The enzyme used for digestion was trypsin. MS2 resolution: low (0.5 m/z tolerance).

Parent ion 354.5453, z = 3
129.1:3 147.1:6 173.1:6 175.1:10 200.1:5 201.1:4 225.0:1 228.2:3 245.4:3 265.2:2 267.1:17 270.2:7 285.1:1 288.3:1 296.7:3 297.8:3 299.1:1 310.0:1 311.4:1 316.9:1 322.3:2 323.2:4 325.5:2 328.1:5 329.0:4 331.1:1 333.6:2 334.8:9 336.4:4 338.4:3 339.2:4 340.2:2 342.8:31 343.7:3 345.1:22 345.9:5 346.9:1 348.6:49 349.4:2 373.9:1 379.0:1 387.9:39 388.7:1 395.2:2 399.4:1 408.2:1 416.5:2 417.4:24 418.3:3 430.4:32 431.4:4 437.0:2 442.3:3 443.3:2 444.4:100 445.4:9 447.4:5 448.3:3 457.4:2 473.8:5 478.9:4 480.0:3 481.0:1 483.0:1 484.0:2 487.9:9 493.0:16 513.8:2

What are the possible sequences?
SSLGVETIKK - 95%

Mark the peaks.
y7(2+) 387.9, y8(2+) 444.4, y9(2+) 487.9, b2 175.1, b4 345.1, prec-H2O(3+) 348.6

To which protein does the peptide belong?
Polypeptide N-acetylgalactosaminyltransferase 5 (CGI_10020020, K1QCI8), residues 623 to 632 (not unique: other genes encoding it, 3).

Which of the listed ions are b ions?
b2 and b4.